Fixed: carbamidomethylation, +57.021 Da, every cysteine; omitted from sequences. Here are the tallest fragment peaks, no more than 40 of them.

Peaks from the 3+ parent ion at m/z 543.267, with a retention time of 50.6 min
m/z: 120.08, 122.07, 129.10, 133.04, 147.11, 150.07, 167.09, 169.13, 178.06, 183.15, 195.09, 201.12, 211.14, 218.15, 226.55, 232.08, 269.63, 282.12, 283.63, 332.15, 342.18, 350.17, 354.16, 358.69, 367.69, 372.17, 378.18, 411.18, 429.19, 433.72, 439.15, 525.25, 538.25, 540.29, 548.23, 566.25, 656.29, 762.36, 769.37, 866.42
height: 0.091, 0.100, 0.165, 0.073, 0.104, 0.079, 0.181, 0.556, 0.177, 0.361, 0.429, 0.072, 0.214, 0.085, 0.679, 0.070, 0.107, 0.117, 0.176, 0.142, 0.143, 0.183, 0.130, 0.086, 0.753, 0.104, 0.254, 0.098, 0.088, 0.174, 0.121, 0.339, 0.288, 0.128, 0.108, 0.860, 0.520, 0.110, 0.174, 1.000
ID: GHSFHPVPIMFCAK - high
Share of listed intensity explained: 70%
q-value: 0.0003
Source protein: Probable 2,3-bisphosphoglycerate-independent phosphoglycerate mutase (apgM, A0ABX5QQ66)
Residues: 346-359
Peak identities:
y1: 147.11
y2: 218.15
y3: 378.18
y4: 525.25
y5: 656.29
y6: 769.37
y7: 866.42
y7 2+: 433.72
b2: 195.09
b3: 282.12
b4: 429.19
b5: 566.25
b5 2+: 283.63
b6 2+: 332.15
b7: 762.36
y1-H2O: 129.10
y2-NH3: 201.12
b4-H2O: 411.18
b5-H2O: 548.23
a2: 167.09
a5: 538.25
int. PI-CO: 183.15
int. PI: 211.14
int. CA: 232.08
int. PIM: 342.18
int. HSF-H2O: 354.16
int. HSF: 372.17
int. MFC: 439.15
F immonium: 120.08
C(cam) immonium: 133.04

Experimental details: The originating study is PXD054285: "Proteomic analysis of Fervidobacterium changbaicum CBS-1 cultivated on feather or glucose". The origin of the sample is Fervidobacterium changbaicum. Conditions of this sample: strain: CBS-1; genome: CP026721. Digested with trypsin. MS/MS acquired on Orbitrap Exploris 480.